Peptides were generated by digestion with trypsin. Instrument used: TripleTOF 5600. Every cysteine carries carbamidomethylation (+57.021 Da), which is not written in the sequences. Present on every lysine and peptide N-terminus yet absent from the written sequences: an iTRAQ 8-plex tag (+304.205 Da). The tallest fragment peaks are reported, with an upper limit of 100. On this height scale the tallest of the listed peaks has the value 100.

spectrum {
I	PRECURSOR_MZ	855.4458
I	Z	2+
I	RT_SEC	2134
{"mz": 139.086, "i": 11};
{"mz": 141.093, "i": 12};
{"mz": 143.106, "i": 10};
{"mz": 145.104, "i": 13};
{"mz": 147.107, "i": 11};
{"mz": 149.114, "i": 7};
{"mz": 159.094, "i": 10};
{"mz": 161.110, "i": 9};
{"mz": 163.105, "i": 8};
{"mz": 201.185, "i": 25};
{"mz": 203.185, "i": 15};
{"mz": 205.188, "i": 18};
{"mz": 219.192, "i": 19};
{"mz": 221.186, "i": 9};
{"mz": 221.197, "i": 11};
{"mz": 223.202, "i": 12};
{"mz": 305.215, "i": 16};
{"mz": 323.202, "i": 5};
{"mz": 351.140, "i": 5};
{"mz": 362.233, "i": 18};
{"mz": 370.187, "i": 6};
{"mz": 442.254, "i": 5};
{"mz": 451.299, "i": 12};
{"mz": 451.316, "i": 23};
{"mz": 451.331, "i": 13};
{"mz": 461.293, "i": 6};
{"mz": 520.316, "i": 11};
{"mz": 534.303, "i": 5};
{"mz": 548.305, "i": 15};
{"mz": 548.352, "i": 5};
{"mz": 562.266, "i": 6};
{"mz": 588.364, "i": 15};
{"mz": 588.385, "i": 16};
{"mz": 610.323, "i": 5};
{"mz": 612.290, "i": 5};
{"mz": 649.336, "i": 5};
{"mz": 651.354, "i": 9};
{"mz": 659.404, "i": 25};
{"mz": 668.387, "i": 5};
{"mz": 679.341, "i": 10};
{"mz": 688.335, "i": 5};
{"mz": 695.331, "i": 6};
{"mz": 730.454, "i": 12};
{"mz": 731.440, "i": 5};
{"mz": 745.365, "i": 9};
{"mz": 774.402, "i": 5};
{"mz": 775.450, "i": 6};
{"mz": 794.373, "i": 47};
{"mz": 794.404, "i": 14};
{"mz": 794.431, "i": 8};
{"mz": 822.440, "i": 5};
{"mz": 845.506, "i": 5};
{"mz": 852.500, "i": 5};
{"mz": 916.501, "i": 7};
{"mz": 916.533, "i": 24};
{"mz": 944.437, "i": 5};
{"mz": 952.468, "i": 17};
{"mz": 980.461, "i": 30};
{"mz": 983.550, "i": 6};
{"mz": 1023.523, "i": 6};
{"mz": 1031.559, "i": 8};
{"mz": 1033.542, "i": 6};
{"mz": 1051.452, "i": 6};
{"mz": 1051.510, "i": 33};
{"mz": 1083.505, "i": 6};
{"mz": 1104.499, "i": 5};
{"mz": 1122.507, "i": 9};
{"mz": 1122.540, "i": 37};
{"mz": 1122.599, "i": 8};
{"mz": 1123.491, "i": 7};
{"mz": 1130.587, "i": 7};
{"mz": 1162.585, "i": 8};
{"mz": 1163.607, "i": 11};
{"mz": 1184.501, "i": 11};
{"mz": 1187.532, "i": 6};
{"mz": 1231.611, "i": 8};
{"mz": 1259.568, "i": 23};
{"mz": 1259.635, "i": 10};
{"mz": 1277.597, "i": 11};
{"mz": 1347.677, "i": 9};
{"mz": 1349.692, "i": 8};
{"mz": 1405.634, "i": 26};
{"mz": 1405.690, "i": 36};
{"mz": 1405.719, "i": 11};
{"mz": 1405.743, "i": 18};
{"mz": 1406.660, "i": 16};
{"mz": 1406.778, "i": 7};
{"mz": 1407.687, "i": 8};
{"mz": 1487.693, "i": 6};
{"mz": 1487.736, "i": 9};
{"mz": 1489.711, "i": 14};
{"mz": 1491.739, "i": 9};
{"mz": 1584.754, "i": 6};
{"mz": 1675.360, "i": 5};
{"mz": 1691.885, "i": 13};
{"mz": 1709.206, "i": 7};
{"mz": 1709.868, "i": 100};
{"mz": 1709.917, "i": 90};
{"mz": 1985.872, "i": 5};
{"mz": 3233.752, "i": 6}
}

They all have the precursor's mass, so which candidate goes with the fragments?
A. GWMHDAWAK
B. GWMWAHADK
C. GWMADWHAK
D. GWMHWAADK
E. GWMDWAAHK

The answer is GWMDWAAHK, option E.

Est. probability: 99%
Ions assigned:
451.316 y1
588.385 y2
659.404 y3
730.454 y4
916.533 y5
1031.559 y6
1162.585 y7
362.233 b1
548.305 b2
679.341 b3
794.373 b4
980.461 b5
1051.510 b6
1122.540 b7
520.316 a2
651.354 a3
952.468 a5
159.094 imm(W)